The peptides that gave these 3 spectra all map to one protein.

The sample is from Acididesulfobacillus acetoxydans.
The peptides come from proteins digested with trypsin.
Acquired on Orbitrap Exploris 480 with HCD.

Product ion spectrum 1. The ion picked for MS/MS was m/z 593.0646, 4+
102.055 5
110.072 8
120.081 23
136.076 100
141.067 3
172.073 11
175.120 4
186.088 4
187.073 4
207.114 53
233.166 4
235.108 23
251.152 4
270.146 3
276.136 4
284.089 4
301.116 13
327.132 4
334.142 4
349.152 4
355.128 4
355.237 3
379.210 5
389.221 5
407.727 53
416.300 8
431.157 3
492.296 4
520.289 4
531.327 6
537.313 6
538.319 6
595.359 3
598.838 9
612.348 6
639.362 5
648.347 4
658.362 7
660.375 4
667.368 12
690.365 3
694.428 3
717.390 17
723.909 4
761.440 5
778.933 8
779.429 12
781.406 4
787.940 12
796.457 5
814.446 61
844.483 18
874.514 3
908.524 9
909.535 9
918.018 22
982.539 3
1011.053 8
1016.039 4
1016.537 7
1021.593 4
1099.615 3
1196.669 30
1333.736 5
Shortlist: {"YANGEFIQIHPTAIPGEDKLR": "99%"}
Peak assignments: 102.055 is imm(E), 110.072 is imm(H), 120.081 is imm(F), 136.076 is imm(Y), 172.073 is NG internal, 175.120 is y1, 186.088 is AN internal, 187.073 is GE internal, 207.114 is a2, 235.108 is b2, 251.152 is IH internal, 270.146 is PTA internal, 301.116 is NGE internal, 334.142 is GEF internal, 349.152 is b3, 355.237 is IQI internal, 379.210 is QIH internal, 389.221 is FIQ internal, 407.727 is y7^2, 416.300 is y3, 492.296 is IQIH internal, 531.327 is y4, 598.838 is y11^2, 612.348 is y16^3, 658.362 is y12-H2O^2, 660.375 is y5, 667.368 is y12^2, 717.390 is y6, 723.909 is y13^2, 778.933 is y14-H2O^2, 779.429 is y14-NH3^2, 787.940 is y14^2, 814.446 is y7, 844.483 is y15^2, 918.018 is y16^2, 982.539 is y17^2, 1011.053 is y18^2, 1099.615 is y10, 1196.669 is y11, 1333.736 is y12

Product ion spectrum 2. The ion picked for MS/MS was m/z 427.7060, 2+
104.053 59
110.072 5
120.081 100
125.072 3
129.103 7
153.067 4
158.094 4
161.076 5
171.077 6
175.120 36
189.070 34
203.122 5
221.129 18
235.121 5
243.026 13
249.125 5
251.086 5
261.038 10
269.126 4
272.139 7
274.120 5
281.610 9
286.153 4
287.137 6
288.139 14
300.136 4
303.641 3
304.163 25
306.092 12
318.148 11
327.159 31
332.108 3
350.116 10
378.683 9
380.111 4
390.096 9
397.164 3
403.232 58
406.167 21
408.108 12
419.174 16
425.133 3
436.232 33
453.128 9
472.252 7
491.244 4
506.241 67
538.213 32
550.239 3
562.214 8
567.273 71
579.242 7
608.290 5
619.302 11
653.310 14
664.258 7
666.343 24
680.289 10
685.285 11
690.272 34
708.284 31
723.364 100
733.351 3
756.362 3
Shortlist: {"MGVMFNR": "99%"}
Peak assignments: 104.053 is imm(M), 120.081 is imm(F), 158.094 is y1-NH3, 161.076 is a2, 175.120 is y1, 189.070 is b2, 272.139 is y2-NH3, 288.139 is b3, 436.232 is y3, 567.273 is y4, 666.343 is y5, 680.289 is b6, 723.364 is y6

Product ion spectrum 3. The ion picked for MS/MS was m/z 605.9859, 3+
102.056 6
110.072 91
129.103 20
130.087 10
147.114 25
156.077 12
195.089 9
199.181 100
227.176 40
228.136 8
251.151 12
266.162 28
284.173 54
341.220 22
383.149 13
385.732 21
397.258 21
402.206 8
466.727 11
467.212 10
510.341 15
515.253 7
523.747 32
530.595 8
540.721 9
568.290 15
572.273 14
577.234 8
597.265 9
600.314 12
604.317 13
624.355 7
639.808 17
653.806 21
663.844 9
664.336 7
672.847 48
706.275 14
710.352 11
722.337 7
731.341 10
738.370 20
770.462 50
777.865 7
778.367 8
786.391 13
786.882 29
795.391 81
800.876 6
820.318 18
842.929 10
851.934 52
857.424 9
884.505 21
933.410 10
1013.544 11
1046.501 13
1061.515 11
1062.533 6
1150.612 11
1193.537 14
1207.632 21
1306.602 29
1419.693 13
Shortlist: {"ILNMHGHENPYLLHK": "99%"}
Peak assignments: 102.056 is imm(E), 110.072 is imm(H), 129.103 is y1-H2O, 130.087 is y1-NH3, 147.114 is y1, 195.089 is HG internal, 199.181 is a2, 227.176 is b2, 228.136 is LN internal, 251.151 is LH internal, 266.162 is y2-H2O, 284.173 is y2, 341.220 is b3, 383.149 is NMH internal, 385.732 is y6^2, 397.258 is y3, 402.206 is b7^2, 466.727 is b8^2, 510.341 is y4, 523.747 is b9^2, 530.595 is y13^3, 568.290 is y14^3, 572.273 is b10^2, 600.314 is p-NH3^3, 604.317 is y10^2, 624.355 is PYLLH internal, 653.806 is b11^2, 663.844 is y11-H2O^2, 664.336 is y11-NH3^2, 672.847 is y11^2, 710.352 is b12^2, 738.370 is y12^2, 770.462 is y6, 786.391 is y13-H2O^2, 786.882 is y13-NH3^2, 795.391 is y13^2, 842.929 is y14-H2O^2, 851.934 is y14^2, 884.505 is y7, 1013.544 is y8, 1046.501 is b9, 1150.612 is y9, 1207.632 is y10, 1306.602 is b11, 1419.693 is b12

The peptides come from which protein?
succinate dehydrogenase (DEACI_2530, A0A8S0X5Q6).

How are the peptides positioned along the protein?
MGVMFNR (97-103), YANGEFIQIHPTAIPGEDKLR (224-244), ILNMHGHENPYLLHK (436-450).

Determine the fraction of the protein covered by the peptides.
That is 43 of 577 residues, so 7%.